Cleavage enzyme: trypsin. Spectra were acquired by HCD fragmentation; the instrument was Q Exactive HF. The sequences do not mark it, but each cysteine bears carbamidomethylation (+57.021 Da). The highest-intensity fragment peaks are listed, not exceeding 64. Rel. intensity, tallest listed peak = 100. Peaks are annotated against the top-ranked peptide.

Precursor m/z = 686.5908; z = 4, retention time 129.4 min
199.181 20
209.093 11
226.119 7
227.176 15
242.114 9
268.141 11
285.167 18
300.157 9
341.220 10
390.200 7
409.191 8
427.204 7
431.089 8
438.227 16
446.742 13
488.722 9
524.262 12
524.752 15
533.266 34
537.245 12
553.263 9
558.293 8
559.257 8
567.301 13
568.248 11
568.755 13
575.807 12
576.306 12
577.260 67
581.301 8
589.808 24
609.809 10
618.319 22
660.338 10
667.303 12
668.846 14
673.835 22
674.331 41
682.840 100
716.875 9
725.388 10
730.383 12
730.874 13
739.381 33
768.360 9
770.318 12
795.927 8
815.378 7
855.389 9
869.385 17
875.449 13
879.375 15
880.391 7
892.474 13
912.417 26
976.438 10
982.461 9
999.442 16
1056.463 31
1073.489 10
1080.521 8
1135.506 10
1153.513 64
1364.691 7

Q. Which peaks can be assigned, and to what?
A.
y3 +NEK	390.200
y4 +Y	553.263
y5 +N	667.303
y6 +T	768.360
y7 +S	855.389
y8 +G	912.417
y9 +S	999.442
y10 +G	1056.463
y11 +P	1153.513
y11++	577.260
b2 +QR	285.167
b5 +PGH	576.306
b8 +GLE	875.449
b8++	438.227
b9++ +W[Trp->Kynurenin]	533.266
b10++ +I	589.808
b11++ +G	618.319
b12 +E	1364.691
b12++	682.840
b13++ +I	739.381
b14++ +L	795.927
y11-H2O	1135.506
y11-H2O++	568.248
y11-NH3++	568.755
b2-NH3	268.141
b5-H2O	558.293
b9-H2O++	524.262
b9-NH3++	524.752
b10-NH3++	581.301
b11-NH3++	609.809
b12-H2O++	673.835
b12-NH3++	674.331
b13-H2O++	730.383
b13-NH3++	730.874
internal IL-CO	199.181
internal IL	227.176
internal PGS	242.114
internal GLE	300.157

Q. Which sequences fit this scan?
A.
#1 QRPGHGLEW[Trp->Kynurenin]IGEILPGSGSTNYNEK	0.90